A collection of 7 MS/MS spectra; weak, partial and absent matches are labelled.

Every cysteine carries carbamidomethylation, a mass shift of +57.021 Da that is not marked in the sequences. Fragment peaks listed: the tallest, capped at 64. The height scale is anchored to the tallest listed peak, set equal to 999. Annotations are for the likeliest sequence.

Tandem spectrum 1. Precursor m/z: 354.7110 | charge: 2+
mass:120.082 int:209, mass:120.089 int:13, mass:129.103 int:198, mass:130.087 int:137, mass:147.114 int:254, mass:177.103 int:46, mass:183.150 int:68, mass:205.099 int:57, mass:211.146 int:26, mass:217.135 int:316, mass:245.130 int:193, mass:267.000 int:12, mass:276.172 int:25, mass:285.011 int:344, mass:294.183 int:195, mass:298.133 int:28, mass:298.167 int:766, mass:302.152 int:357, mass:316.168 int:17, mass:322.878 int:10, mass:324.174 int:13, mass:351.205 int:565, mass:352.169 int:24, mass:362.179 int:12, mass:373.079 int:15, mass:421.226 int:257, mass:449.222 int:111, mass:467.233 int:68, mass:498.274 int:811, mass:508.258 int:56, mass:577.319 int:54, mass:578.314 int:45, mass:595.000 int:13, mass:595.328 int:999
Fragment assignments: 595.328: y5+, 498.274: y4+, 298.167: y5++, 351.205: y3+, 302.152: int(PFG), 217.135: int(PF-CO), 147.114: y1+, 120.082: imm F, 129.103: y1-H2O+, 294.183: y2+, 245.130: int(PF), 130.087: y1-NH3+, 449.222: int(PFGF), 183.150: a2+, 205.099: int(FG), 177.103: int(FG-CO), 211.146: b2+, 276.172: y2-H2O+, 352.169: int(FGF)
Best candidate: IPFGFK (confidence 99%)
Modifications: none; Elemental formula: C37H53N7O7; Theoretical neutral mass: 707.4006 Da; Bond coverage: 5 of 5; Protein match: DNA-directed RNA polymerase II subunit RPB1 (POLR2A, P24928)

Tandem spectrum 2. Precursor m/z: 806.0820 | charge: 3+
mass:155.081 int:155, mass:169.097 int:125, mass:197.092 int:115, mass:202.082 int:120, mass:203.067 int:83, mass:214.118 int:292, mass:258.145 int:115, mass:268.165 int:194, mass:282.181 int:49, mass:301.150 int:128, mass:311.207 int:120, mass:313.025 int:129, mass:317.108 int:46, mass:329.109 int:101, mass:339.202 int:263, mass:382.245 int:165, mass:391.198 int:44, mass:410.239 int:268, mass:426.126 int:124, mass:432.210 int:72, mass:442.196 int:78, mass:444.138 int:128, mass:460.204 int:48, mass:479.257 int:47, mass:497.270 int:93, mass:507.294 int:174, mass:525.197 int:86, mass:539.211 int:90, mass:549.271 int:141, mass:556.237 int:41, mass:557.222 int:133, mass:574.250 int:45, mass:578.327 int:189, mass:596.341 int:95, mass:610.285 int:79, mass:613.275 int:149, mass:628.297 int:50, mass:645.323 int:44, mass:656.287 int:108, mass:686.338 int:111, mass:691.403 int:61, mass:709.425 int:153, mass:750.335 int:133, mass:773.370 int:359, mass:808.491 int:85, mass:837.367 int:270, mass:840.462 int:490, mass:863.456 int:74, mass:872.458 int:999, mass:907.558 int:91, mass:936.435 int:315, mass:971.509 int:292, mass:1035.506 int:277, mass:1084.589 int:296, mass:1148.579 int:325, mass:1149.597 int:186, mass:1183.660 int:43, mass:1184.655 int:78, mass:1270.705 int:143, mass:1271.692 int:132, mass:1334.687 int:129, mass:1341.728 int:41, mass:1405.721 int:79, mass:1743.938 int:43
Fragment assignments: 872.458: y17++, 840.462: y17-CH4SO++, 773.370: y7-CH4SO+, 1148.579: y10+, 936.435: y8+, 1084.589: y10-CH4SO+, 214.118: b2+, 971.509: y9-CH4SO+, 1035.506: y9+, 837.367: y7+, 410.239: int(PGLAA), 339.202: int(PGLA), 268.165: int(GIP), 613.275: y5+, 750.335: y6+, 1334.687: y12+, 301.150: b3+, 197.092: b2-NH3+, 258.145: int(SGI), 686.338: y6-CH4SO+, 656.287: b7-NH3+, 497.270: int(PGLAAS), 1405.721: y13+, 863.456: y17-H2O++, 460.204: y8-NH3++, 317.108: int(NSD), 1183.660: y11-CH4SO+, 1341.728: y13-CH4SO+
Best candidate: VNSDSGIPGLAASVLVVSHGAYM(ox)R (confidence 90%)
Modifications: oxidation on M23; Elemental formula: C104H170N30O34S; Theoretical neutral mass: 2415.2216 Da; Bond coverage: 11 of 23; Protein match: Fructose-2,6-bisphosphatase TIGAR (TIGAR, Q9NQ88)

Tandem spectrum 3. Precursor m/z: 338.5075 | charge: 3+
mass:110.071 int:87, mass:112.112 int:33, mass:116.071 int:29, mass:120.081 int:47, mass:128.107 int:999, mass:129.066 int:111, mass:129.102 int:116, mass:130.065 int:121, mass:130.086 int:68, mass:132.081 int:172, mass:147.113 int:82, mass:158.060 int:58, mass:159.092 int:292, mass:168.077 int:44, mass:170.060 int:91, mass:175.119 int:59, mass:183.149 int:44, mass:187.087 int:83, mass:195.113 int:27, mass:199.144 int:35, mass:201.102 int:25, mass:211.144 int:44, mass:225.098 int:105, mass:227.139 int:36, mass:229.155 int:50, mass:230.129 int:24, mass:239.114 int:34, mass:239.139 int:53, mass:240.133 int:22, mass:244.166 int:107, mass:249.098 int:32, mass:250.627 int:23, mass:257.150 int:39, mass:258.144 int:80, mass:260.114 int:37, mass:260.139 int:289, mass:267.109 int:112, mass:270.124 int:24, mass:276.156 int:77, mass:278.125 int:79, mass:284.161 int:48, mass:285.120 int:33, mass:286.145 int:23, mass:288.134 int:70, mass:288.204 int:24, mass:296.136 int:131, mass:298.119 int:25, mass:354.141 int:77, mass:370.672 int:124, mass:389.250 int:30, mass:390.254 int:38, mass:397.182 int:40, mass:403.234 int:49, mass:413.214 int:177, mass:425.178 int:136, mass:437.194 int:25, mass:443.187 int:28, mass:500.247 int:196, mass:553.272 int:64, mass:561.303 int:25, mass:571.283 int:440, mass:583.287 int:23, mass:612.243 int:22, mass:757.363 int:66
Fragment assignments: 128.107: a1+, 571.283: y5+, 159.092: imm W, 260.139: int(TW-CO), 500.247: y4+, 413.214: y3+, 425.178: int(ASHE), 296.136: int(ASH), 370.672: y6-NH3++, 129.102: y1-H2O+, 267.109: int(HE), 225.098: int(SH), 110.071: imm H, 147.113: y1+, 258.144: y2-H2O+, 278.125: int(ASH-H2O), 354.141: int(SHE), 276.156: y2+, 288.134: int(TW), 130.086: y1-NH3+, 757.363: y6+, 553.272: y5-H2O+, 239.139: b2-H2O+, 229.155: a2+, 257.150: b2+, 239.114: int(HE-CO), 249.098: int(HE-H2O), 270.124: int(TW-H2O), 286.145: y5++, 250.627: y4++, 583.287: b5-H2O+
Best candidate: (ac)-LTWASHEK (confidence 99%)
Modifications: acetylation on the N-terminus; Elemental formula: C46H68N12O14; Theoretical neutral mass: 1012.4978 Da; Bond coverage: 6 of 7; Protein match: Protein S100-A9 (S100A9, P06702)

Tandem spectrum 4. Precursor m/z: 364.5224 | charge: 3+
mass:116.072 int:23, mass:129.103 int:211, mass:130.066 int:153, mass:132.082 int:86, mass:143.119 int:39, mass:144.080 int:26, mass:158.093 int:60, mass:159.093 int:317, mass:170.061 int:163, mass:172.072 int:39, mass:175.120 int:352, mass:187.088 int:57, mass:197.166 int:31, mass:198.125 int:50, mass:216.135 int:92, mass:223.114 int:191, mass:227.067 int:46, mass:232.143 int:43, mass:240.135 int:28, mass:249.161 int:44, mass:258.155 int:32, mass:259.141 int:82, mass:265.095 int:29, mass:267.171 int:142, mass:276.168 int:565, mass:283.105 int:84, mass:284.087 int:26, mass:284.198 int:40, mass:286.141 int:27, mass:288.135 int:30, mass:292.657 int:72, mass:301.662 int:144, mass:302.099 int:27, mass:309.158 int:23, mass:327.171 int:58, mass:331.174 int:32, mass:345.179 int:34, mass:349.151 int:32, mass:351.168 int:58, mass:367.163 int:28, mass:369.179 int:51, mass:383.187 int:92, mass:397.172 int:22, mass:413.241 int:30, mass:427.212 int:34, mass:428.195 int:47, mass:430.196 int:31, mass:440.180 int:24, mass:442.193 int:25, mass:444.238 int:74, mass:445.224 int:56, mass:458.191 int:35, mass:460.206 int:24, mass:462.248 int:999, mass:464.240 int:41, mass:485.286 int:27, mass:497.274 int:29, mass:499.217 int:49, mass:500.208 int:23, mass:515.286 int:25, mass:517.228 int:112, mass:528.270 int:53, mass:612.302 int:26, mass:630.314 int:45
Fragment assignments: 462.248: y3+, 276.168: y2+, 175.120: y1+, 159.093: imm W, 223.114: y3-NH3++, 517.228: b5+, 216.135: b2+, 259.141: y2-NH3+, 444.238: y3-H2O+, 158.093: y1-NH3+, 327.171: b3-H2O+, 445.224: y3-NH3+, 198.125: b2-H2O+, 499.217: b5-H2O+, 630.314: b6+, 345.179: b3+, 258.155: y2-H2O+, 430.196: int(KEDG), 288.135: int(WT), 302.099: int(EDG), 286.141: int(DGL), 612.302: b6-H2O+, 284.087: int(EDG-H2O), 442.193: b4-H2O+, 460.206: b4+
Best candidate: SKEDGLWTR (confidence 98%)
Modifications: none; Elemental formula: C47H74N14O16; Theoretical neutral mass: 1090.5407 Da; Bond coverage: 7 of 8; Protein match: LBH domain-containing protein 1 (LBHD1, Q9BQE6)

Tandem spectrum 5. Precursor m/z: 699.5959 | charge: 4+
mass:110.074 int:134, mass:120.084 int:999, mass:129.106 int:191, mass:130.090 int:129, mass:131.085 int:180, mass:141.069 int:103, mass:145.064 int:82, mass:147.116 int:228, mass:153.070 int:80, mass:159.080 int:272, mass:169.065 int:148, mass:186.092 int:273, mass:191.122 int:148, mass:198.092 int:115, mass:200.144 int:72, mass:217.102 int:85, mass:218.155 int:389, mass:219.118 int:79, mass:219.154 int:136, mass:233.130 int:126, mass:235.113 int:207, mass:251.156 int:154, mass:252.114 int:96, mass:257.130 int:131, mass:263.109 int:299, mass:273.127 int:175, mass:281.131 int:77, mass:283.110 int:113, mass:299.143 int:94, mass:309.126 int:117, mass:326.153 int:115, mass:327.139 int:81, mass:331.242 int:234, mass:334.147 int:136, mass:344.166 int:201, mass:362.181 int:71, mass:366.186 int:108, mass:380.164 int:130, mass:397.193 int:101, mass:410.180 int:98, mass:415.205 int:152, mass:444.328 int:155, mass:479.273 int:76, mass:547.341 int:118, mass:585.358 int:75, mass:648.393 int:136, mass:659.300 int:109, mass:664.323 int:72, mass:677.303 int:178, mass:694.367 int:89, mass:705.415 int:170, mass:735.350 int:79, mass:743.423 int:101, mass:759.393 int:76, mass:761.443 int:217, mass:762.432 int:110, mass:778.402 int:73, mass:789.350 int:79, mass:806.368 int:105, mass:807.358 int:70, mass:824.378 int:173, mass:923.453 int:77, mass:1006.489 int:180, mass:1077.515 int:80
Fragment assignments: 110.074: imm H, 762.432: y7+
Best candidate: ASGQAFDFVLDLHNTTANMGTCLIAK (confidence 60%)

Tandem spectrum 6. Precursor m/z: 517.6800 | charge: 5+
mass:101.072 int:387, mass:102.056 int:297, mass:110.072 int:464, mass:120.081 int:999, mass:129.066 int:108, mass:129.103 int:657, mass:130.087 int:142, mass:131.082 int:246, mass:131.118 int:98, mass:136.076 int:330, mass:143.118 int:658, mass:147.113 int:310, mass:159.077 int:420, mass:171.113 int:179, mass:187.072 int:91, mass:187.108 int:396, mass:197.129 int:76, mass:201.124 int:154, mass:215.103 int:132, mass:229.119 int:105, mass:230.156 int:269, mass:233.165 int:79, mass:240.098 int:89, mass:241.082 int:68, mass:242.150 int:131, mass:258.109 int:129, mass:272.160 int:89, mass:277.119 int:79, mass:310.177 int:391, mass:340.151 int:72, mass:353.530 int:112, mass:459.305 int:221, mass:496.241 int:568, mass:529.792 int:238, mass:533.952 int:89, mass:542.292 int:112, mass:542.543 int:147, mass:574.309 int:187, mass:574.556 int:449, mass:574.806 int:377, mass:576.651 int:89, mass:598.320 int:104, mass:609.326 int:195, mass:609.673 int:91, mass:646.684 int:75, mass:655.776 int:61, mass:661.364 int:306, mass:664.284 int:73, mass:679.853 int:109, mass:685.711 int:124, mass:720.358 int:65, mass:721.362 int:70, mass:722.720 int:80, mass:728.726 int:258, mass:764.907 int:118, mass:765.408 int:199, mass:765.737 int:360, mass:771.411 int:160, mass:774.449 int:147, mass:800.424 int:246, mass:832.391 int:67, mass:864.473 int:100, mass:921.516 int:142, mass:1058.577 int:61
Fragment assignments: 120.081: imm F, 143.118: int(GL-CO), 129.103: y1-H2O+, 110.072: imm H, 159.077: b2+, 101.072: imm Q, 136.076: imm Y, 147.113: y1+, 661.364: y6+, 102.056: imm E, 230.156: y4++, 728.726: y19+++, 800.424: y14++, 131.082: a2+, 529.792: y9++, 459.305: y4+, 765.408: y13++ isotope, 171.113: int(GL), 771.411: y20+++, 201.124: int(IS), 774.449: y7+, 130.087: y1-NH3+, 921.516: y8+, 242.150: int(LQ), 258.109: int(QE), 685.711: y18+++, 764.907: y13++, 353.530: y9+++, 679.853: y11++, 229.119: int(EV), 598.320: y10++, 864.473: y15++, 609.673: y16+++, 533.952: y14+++, 576.651: y15+++, 240.098: int(QE-H2O), 272.160: b3+, 1058.577: y9+
Best candidate: TGLQEVEVKAAVYHHFISDGVRK isolated at M+1 (confidence 85%)
Modifications: none; Elemental formula: C116H183N33O34; Theoretical neutral mass: 2582.3605 Da; Bond coverage: 16 of 22; Protein match: Complement C3 (C3, P01024)

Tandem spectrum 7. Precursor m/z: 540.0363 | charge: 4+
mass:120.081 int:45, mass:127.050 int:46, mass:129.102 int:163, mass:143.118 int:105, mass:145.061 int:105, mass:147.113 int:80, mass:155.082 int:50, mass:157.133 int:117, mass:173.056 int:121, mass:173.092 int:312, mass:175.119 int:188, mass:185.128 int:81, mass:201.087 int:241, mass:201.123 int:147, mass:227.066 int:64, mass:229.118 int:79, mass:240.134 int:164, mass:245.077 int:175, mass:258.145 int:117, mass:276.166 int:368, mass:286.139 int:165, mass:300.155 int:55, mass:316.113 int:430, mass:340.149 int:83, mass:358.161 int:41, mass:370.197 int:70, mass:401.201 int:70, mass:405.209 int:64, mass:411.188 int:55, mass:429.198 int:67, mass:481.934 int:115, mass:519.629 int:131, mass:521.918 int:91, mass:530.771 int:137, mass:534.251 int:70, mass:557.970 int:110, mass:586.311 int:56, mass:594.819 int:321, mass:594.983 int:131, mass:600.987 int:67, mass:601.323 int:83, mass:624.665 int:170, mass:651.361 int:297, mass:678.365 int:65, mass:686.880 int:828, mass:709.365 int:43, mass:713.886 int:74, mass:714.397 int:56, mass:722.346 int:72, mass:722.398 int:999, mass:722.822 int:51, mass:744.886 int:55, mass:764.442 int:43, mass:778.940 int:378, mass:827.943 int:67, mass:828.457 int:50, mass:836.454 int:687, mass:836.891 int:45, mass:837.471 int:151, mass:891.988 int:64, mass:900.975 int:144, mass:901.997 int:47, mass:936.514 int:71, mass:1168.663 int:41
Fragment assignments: 722.398: y12++, 686.880: y11++, 836.454: y14++, 316.113: int(AED), 778.940: y13++, 276.166: y2+, 594.819: y9++, 173.092: int(AE-CO), 651.361: y10++, 201.087: int(AE), 175.119: y1+, 245.077: int(ED), 624.665: y16+++, 286.139: b3+, 201.123: int(DL-CO), 900.975: y15++, 530.771: y8++, 519.629: y13+++, 173.056: b2+, 157.133: int(LA-CO), 258.145: a3+, 481.934: y12+++, 557.970: y14+++, 145.061: a2+, 340.149: int(EDL-H2O), 601.323: y15+++ isotope, 185.128: int(LA), 229.118: int(DL), 713.886: y12-NH3++, 534.251: y4+, 600.987: y15+++, 429.198: int(LAED), 827.943: y14-NH3++, 678.365: y11-NH3++, 405.209: y3+, 227.066: int(ED-H2O), 586.311: y9-NH3++, 300.155: int(DLA), 358.161: int(EDL)
Best candidate: DGLAEDLAALKQRLEEETR (confidence 99%)
Modifications: none; Elemental formula: C90H153N27O34; Theoretical neutral mass: 2156.1073 Da; Bond coverage: 14 of 18; Protein match: Peripherin (PRPH, P41219)

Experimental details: The sample was obtained from Homo sapiens. Digestion: trypsin. The spectra were recorded with HCD fragmentation.